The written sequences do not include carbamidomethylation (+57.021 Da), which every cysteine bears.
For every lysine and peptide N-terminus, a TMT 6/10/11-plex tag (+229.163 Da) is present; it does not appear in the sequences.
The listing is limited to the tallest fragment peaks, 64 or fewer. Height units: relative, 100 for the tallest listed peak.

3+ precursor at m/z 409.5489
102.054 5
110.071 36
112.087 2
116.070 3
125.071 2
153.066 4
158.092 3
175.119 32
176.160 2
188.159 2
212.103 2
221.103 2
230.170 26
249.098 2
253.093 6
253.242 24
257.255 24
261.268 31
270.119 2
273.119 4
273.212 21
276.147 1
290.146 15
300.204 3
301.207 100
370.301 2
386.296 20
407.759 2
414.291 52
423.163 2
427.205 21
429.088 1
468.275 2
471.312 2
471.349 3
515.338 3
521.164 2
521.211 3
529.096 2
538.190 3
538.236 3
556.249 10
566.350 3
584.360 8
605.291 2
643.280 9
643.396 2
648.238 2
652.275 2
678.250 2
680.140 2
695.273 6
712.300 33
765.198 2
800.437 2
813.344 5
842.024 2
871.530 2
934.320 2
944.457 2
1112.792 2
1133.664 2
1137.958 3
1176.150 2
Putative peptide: ALTS(-18.01)SEHDR, probability 0.90
PTMs: dehydration on S4 | Chemical formula: C48[13C]4H84N15[15N]O18 | Calculated mass: 1225.6254 Da | Precursor mass error: -0.4 ppm | Matched intensity: 74% | Backbone bonds with an ion: 8 of 8 | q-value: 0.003 | Source protein: Rootletin (MGAL_10B000947, A0A8B6DRF6) | Residues: 84-92 | Residues whose order the peaks leave open: none
Fragment assignments: 102.054 immonium E; 110.071 immonium H; 112.087 immonium R-NH3; 158.092 y1-NH3; 175.119 y1; 230.170 tag ion; 253.093 internal-HD; 273.119 y2-NH3; 273.212 a1; 290.146 y2; 301.207 b1; 386.296 a2; 414.291 b2; 423.163 internal-S(-18.01)SEH; 427.205 y3; 515.338 b3; 538.236 y4-H2O; 556.249 y4; 566.350 b4-H2O; 584.360 b4; 643.280 y5; 695.273 y6-NH3; 712.300 y6; 800.437 b6; 813.344 y7

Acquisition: Source species: Mytilus galloprovincialis. Experimental condition: run type: fraction series; material: gills; mixed conditions: control, solvent control (acetone) and TDCPP 10 µg/L at 7 and 28 days; extract: high pH reversed-phase peptide fraction; fraction: fraction 7. The digestion used trypsin. Data acquired on LTQ Orbitrap Elite.